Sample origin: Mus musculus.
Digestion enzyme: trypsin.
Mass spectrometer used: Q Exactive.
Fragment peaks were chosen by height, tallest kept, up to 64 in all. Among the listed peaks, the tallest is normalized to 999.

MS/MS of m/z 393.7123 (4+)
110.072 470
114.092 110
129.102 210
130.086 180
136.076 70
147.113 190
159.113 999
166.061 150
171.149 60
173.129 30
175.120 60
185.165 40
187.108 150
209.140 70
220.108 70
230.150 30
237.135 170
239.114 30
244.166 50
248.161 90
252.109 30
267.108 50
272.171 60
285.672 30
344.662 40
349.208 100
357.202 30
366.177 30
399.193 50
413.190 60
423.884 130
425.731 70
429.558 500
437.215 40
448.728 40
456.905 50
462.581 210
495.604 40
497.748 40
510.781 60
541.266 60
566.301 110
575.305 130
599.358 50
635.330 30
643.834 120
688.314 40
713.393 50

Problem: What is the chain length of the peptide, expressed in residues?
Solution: Length: 14 residues.

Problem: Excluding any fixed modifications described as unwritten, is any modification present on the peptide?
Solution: None.

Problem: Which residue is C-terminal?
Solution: K = lysine.

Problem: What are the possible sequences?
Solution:
- SVVHEGLHNHLTTK | 0.99

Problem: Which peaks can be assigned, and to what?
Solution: immonium H at 110.072 | y1-H2O at 129.102 | y1-NH3 at 130.086 | y1 at 147.113 | a2 at 159.113 | b2 at 187.108 | int(VH-CO) at 209.140 | y2-H2O at 230.150 | int(VH) at 237.135 | int(HE-CO) at 239.114 | y2 at 248.161 | int(HN) at 252.109 | int(HE) at 267.108 | y3 at 349.208 | y6^2 at 357.202 | int(VHE) at 366.177 | y7^2 at 425.731 | y11^3 at 429.558 | int(HEGL) at 437.215 | y12^3 at 462.581 | y13^3 at 495.604 | y9^2 at 510.781 | y10-H2O^2 at 566.301 | y10^2 at 575.305 | y5 at 599.358 | y11^2 at 643.834 | y6 at 713.393

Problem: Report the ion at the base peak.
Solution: The identity of the m/z 159.113 peak is a2: the first 2 residues (SV), charge 1+, minus CO.

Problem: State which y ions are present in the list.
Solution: y1, y2, y3, y5, y6, y7, y9, y10, y11, y12 and y13.

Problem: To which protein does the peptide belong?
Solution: Ig-like domain-containing protein (Q9D8L4), residues 452 to 465 (not unique: other genes encoding it, 3).

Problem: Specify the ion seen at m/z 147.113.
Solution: m/z 147.113 is y1: the last residue (K), charge 1+.